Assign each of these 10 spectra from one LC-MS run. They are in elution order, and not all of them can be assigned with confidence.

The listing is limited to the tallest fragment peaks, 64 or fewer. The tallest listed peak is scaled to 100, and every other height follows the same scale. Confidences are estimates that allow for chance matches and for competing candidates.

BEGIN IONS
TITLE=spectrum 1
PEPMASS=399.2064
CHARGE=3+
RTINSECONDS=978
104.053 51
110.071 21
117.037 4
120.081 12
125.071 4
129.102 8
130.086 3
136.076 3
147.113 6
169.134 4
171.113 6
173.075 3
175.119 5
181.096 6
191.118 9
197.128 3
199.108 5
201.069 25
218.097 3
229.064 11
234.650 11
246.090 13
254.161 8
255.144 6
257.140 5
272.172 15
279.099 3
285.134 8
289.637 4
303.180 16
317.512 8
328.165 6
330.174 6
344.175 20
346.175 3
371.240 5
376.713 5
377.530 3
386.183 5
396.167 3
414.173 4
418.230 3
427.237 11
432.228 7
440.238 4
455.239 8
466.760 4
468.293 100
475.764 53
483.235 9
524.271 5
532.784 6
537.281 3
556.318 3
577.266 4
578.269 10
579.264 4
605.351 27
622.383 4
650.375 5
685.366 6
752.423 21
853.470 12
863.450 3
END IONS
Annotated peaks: 175.119 y1 | 272.172 y2 | 371.240 y3 | 468.293 y4 | 234.650 y4 2+ | 605.351 y5 | 303.180 y5 2+ | 752.423 y6 | 376.713 y6 2+ | 853.470 y7 | 427.237 y7 2+ | 475.764 y8 2+ | 317.512 y8 3+ | 532.784 y9 2+ | 246.090 b2 | 254.161 y2-H2O | 255.144 y2-NH3 | 418.230 y7-H2O 2+ | 466.760 y8-H2O 2+ | 524.271 y9-NH3 2+ | 229.064 b2-NH3 | 218.097 a2 | 169.134 int. PV-CO | 171.113 int. PT-CO | 181.096 int. PT-H2O | 197.128 int. PV | 199.108 int. PT | 257.140 int. FH-CO | 285.134 int. FH | 328.165 int. PTF-H2O | 346.175 int. PTF | 386.183 int. TFH | 483.235 int. PTFH | 104.053 M immonium | 110.071 H immonium | 120.081 F immonium
Interpretation: MNPTFHPVPR, 99%
Backbone bonds with an ion: 9 of 9

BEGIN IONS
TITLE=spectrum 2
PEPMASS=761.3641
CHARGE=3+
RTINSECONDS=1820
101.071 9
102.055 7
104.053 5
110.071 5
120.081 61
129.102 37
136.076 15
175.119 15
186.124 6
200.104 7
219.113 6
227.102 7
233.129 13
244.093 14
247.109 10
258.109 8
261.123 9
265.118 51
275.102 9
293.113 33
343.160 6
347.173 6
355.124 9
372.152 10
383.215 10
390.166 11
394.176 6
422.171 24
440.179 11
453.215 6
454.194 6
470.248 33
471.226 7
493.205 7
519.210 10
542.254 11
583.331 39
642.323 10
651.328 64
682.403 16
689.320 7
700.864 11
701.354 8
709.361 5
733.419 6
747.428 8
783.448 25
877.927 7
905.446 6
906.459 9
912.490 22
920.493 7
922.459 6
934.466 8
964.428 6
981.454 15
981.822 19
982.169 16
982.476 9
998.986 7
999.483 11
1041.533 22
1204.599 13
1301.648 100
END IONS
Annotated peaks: 175.119 y1 | 383.215 y3 | 470.248 y4 | 583.331 y5 | 682.403 y6 | 783.448 y7 | 912.490 y8 | 1041.533 y9 | 1204.599 y10 | 1301.648 y11 | 651.328 y11 2+ | 700.864 y12 2+ | 293.113 b2 | 440.179 b3 | 642.323 y11-H2O 2+ | 877.927 y15-NH3 2+ | 275.102 b2-H2O | 422.171 b3-H2O | 493.205 b4-H2O | 102.055 a1 | 265.118 a2 | 200.104 int. AQ | 219.113 int. FA | 233.129 int. PY-CO | 244.093 int. EN | 258.109 int. QE | 261.123 int. PY | 343.160 int. ENV | 347.173 int. FAQ | 372.152 int. QEN | 390.166 int. PYE | 519.210 int. PYEE | 101.071 Q immonium | 110.071 H immonium | 120.081 F immonium | 136.076 Y immonium
Interpretation: EYFAQENVPYEETVLSAHR, 99%
Backbone bonds with an ion: 13 of 18

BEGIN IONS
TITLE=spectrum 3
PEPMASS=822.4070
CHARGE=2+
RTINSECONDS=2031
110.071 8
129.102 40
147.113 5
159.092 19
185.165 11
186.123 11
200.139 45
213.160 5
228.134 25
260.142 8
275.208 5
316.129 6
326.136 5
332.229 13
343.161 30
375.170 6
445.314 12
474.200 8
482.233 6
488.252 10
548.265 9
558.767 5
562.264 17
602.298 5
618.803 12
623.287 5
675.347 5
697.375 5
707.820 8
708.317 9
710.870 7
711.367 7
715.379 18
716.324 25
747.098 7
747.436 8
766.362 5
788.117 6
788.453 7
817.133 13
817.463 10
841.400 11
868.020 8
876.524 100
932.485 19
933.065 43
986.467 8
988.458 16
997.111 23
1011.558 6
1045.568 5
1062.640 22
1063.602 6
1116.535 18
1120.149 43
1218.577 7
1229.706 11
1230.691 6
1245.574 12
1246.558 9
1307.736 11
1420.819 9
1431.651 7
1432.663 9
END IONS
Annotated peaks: 482.233 y4 | 841.400 y7 | 988.458 y8 | 1116.535 y9 | 558.767 y9 2+ | 1245.574 y10 | 623.287 y10 2+ | 1431.651 y11 | 716.324 y11 2+ | 213.160 b2 | 707.820 y11-NH3 2+ | 185.165 a2 | 159.092 W immonium | 708.317 y11-NH3 2+ isotope | 1432.663 y11 isotope
Interpretation: LVWEQFCQKYSGR, 99%
Backbone bonds with an ion: 6 of 12
Probable second peptide in the scan: NIDMKIPLVVRLEGTNVEIGKK (3+, m/z 822.81): 147.113 y1 | 228.134 b2 | 275.208 y2 | 332.229 y3 | 343.161 b3 | 445.314 y4 | 474.200 b4 | 602.298 b5 | 715.379 b6

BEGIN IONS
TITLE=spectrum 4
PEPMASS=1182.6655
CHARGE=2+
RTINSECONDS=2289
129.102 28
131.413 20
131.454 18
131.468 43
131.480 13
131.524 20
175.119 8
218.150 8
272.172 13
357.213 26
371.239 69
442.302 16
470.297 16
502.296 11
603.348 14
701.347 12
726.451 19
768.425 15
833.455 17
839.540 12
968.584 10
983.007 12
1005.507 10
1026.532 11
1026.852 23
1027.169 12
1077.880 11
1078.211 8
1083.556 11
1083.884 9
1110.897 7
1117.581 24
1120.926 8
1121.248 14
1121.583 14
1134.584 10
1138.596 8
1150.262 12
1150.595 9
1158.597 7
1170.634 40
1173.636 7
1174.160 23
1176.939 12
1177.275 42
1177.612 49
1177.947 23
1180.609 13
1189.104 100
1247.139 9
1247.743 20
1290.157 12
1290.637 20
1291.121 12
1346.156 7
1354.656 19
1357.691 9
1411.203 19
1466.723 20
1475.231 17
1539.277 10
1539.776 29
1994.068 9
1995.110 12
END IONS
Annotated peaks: 175.119 y1 | 272.172 y2 | 371.239 y3 | 1117.581 y10 | 1247.743 b12 | 1994.068 b19
Interpretation: IKAPSAVPLRVDFAGGWLDVPR, 60%
Probable second peptide in the scan: VSLGIKQLESDPWESINDRFKVGDMVTGQVAK (3+, m/z 1182.95): 218.150 y2 | 357.213 b4 | 470.297 b5 | 502.296 y5 | 603.348 y6 | 726.451 b7 | 833.455 y8 | 1005.507 y10 | 1170.634 b11

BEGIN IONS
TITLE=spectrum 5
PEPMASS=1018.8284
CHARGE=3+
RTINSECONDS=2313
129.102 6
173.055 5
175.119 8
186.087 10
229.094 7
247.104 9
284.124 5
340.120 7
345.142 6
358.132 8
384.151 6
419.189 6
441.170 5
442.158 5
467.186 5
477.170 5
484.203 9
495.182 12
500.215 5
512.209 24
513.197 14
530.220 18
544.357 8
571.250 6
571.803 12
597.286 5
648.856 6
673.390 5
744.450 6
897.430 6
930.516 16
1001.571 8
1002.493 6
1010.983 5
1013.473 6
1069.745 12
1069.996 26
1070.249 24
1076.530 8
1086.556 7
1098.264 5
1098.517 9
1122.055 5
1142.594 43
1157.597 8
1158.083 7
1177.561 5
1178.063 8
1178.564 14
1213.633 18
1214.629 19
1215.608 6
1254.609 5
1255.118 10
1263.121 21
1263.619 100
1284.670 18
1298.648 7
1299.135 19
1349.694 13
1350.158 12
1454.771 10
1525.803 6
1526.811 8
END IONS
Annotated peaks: 175.119 y1 | 544.357 y5 | 673.390 y6 | 930.516 y8 | 1142.594 y10 | 571.803 y10 2+ | 1213.633 y11 | 1284.670 y12 | 1454.771 y14 | 1525.803 y15 | 1263.121 y25 2+ | 1298.648 y26 2+ | 173.055 b2 | 358.132 b4 | 530.220 b6 | 1254.609 y25-NH3 2+ | 340.120 b4-H2O | 441.170 b5-H2O | 442.158 b5-NH3 | 512.209 b6-H2O | 513.197 b6-NH3 | 284.124 int. APD | 484.203 int. PDAAE | 597.286 int. PDAAEL | 1214.629 y11 isotope | 1255.118 y25-NH3 2+ isotope | 1526.811 y15 isotope
Interpretation: GDGQTAPDAAELTGNMAGLAAPDWAEGLKAR, 90%
Backbone bonds with an ion: 13 of 30

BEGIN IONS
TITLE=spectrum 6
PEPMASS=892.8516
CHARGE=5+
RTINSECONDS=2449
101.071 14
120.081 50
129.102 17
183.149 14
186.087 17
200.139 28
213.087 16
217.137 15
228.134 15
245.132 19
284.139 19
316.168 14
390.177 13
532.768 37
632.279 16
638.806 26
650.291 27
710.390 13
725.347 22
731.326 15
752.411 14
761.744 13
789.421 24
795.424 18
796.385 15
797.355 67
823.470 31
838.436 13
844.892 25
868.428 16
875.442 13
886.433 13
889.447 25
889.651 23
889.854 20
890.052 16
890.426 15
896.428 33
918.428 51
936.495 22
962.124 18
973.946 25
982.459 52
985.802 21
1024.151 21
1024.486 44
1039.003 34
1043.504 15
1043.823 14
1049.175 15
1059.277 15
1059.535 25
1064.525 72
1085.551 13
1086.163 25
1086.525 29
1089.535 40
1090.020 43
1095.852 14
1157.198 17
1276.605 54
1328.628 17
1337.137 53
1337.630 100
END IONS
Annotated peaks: 890.426 y7 | 731.326 y12 2+ | 844.892 y14 2+ | 918.428 y15 2+ | 982.459 y16 2+ | 1039.003 y17 2+ | 1089.535 y18 2+ | 228.134 b2 | 1059.535 b9 | 936.495 b16 2+ | 1085.551 b19 2+ | 761.744 b20 3+ | 795.424 b21 3+ | 973.946 y16-NH3 2+ | 200.139 a2 | 889.447 parent-NH3 5+ | 390.177 int. QFN | 101.071 Q immonium | 120.081 F immonium | 889.651 parent-NH3 5+ isotope | 889.854 parent-NH3 5+ 2nd isotope | 890.052 parent-NH3 5+ 3rd isotope
Interpretation: NIEKALENFEKAQKLDPSNLTIQFNLAEAHYVNHDYSR, 90%
Backbone bonds with an ion: 11 of 37

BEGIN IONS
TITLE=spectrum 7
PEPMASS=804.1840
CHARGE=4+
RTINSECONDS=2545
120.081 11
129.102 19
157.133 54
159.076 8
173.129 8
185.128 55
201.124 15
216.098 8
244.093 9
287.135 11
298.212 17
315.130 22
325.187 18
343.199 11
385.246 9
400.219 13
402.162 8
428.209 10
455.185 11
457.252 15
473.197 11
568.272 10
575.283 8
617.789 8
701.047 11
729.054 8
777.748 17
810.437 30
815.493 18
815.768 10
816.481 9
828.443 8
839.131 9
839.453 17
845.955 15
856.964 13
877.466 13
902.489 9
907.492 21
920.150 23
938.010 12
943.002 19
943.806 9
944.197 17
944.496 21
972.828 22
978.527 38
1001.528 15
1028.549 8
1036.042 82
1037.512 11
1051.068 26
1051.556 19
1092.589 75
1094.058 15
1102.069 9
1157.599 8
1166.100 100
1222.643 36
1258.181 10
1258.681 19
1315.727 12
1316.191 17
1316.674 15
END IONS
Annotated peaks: 828.443 y14 2+ | 856.964 y15 2+ | 907.492 y16 2+ | 943.002 y17 2+ | 978.527 y18 2+ | 1036.042 y19 2+ | 1092.589 y20 2+ | 1166.100 y21 2+ | 777.748 y21 3+ | 1222.643 y22 2+ | 1258.181 y23 2+ | 839.131 y23 3+ | 877.466 y24 3+ | 920.150 y26 3+ | 972.828 y28 3+ | 185.128 b2 | 298.212 b3 | 385.246 b4 | 1258.681 b13 | 129.102 y1-H2O | 457.252 y8-NH3 2+ | 1157.599 y21-NH3 2+ | 157.133 a2 | 159.076 int. SA | 173.129 int. IS-CO | 201.124 int. IS | 216.098 int. SAG | 244.093 int. GAD | 287.135 int. SAGA | 315.130 int. AGAD | 400.219 int. VVSN | 120.081 F immonium
Interpretation: ALISAGADALFIDAATGHTTRVMDVVSNLRK, 99%
Backbone bonds with an ion: 15 of 30

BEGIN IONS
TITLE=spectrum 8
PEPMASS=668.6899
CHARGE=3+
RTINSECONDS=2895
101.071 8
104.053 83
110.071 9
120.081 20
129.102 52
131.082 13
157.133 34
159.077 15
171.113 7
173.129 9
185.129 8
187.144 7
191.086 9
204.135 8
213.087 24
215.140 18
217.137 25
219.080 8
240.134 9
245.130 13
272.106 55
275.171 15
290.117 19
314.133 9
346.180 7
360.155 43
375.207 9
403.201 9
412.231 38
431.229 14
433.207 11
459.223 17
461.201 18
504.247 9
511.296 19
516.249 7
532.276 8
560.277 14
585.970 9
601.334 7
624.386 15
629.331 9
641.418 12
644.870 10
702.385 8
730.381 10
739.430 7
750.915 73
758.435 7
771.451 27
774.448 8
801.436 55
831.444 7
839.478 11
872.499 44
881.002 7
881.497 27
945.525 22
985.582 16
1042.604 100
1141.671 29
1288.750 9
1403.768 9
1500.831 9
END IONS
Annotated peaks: 204.135 y2 | 275.171 y3 | 412.231 y4 | 511.296 y5 | 624.386 y6 | 771.451 y7 | 872.499 y8 | 985.582 y9 | 1042.604 y10 | 1141.671 y11 | 1288.750 y12 | 644.870 y12 2+ | 1403.768 y13 | 702.385 y13 2+ | 1500.831 y14 | 750.915 y14 2+ | 801.436 y15 2+ | 159.077 b2 | 290.117 b3 | 403.201 b4 | 504.247 b5 | 129.102 y1-H2O | 272.106 b3-H2O | 131.082 a2 | 375.207 a4 | 171.113 int. GL | 187.144 int. IT-CO | 191.086 int. SM-CO | 213.087 int. PD | 215.140 int. IT | 217.137 int. MI-CO | 219.080 int. SM | 245.130 int. MI | 314.133 int. TPD | 346.180 int. MIT | 360.155 int. PDF | 459.223 int. PDFV | 461.201 int. TPDF | 516.249 int. PDFVG | 629.331 int. PDFVGL | 104.053 M immonium | 110.071 H immonium | 120.081 F immonium
Interpretation: ASMITPDFVGLTFLVHAGK, 90%
Backbone bonds with an ion: 16 of 18

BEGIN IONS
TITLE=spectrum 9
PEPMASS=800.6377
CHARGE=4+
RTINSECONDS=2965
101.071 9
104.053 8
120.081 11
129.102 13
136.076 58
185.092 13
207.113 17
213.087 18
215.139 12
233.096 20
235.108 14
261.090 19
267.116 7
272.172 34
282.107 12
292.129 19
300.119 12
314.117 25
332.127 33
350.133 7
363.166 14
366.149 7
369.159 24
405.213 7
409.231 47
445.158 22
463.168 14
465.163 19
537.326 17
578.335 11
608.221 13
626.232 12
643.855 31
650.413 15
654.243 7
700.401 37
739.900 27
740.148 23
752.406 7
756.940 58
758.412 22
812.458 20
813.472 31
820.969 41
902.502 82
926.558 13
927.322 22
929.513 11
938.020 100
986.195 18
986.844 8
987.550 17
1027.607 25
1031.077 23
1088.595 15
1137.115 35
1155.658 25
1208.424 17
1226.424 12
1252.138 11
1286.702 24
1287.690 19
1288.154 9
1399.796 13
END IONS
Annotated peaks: 272.172 y2 | 409.231 y3 | 537.326 y4 | 650.413 y5 | 813.472 y6 | 926.558 y7 | 1027.607 y8 | 1155.658 y9 | 578.335 y9 2+ | 1286.702 y10 | 643.855 y10 2+ | 1399.796 y11 | 700.401 y11 2+ | 756.940 y12 2+ | 820.969 y13 2+ | 902.502 y14 2+ | 938.020 y15 2+ | 987.550 y16 2+ | 1031.077 y17 2+ | 1137.115 y19 2+ | 758.412 y19 3+ | 1252.138 y21 2+ | 261.090 b2 | 332.127 b3 | 463.168 b4 | 626.232 b5 | 927.322 b8 | 1226.424 b11 | 812.458 y13-NH3 2+ | 929.513 y15-NH3 2+ | 314.117 b3-H2O | 445.158 b4-H2O | 608.221 b5-H2O | 1208.424 b11-H2O | 233.096 a2 | 185.092 int. DP-CO | 207.113 int. YA-CO | 213.087 int. DP | 215.139 int. TL | 235.108 int. YA | 282.107 int. PDS-H2O | 292.129 int. YQ | 300.119 int. PDS | 350.133 int. YAD | 363.166 int. AYQ | 366.149 int. AMY | 405.213 int. YQL | 465.163 int. YADD | 101.071 Q immonium | 104.053 M immonium | 136.076 Y immonium
Interpretation: EMAMYADDPDSVAYQLLMQTLYLKHPR, 99%
Backbone bonds with an ion: 22 of 26

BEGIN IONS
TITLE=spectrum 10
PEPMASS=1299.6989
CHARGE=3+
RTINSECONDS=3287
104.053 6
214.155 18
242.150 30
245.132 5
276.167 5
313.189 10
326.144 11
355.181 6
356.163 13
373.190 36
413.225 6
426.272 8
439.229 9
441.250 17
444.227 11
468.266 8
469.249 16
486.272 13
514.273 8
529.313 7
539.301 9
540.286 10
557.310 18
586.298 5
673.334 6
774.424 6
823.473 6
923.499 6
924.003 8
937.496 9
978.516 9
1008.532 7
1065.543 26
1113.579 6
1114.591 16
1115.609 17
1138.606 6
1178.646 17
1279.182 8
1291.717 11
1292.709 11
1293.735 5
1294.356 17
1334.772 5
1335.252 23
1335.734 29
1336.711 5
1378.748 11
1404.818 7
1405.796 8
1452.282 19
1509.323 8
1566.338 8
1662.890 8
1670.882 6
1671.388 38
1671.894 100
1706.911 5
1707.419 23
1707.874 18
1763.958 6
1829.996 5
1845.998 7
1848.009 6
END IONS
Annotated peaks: 276.167 y2 | 413.225 y3 | 514.273 y4 | 774.424 y6 | 937.496 y7 | 469.249 y7 2+ | 1008.532 y8 | 1065.543 y9 | 1178.646 y10 | 1291.717 y11 | 1404.818 y12 | 1845.998 y16 | 923.499 y16 2+ | 1114.591 y20 2+ | 1670.882 y31 2+ | 242.150 b2 | 373.190 b3 | 486.272 b4 | 557.310 b5 | 355.181 b3-H2O | 356.163 b3-NH3 | 468.266 b4-H2O | 539.301 b5-H2O | 540.286 b5-NH3 | 978.516 b9-NH3 | 214.155 a2 | 529.313 a5 | 326.144 int. PNN | 439.229 int. PNNI | 586.298 int. PNNIF | 673.334 int. PNNIFS | 104.053 M immonium | 924.003 y16 2+ isotope
Interpretation: QLMLAPNNIFSPASGKPIATPTQDIILGAYFLTHTR, 90%
Backbone bonds with an ion: 16 of 35

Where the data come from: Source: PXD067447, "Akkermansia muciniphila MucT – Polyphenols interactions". The sample was prepared from Akkermansia muciniphila ATCC BAA-835. Conditions of this sample: strain: MucT (ATCC BAA-835); material: cells; medium: basal medium; treatment: vehicle control; time: 12 h. Digestion of the proteins employed trypsin. For these measurements the instrument was Orbitrap Exploris 480 and fragmentation was done by HCD.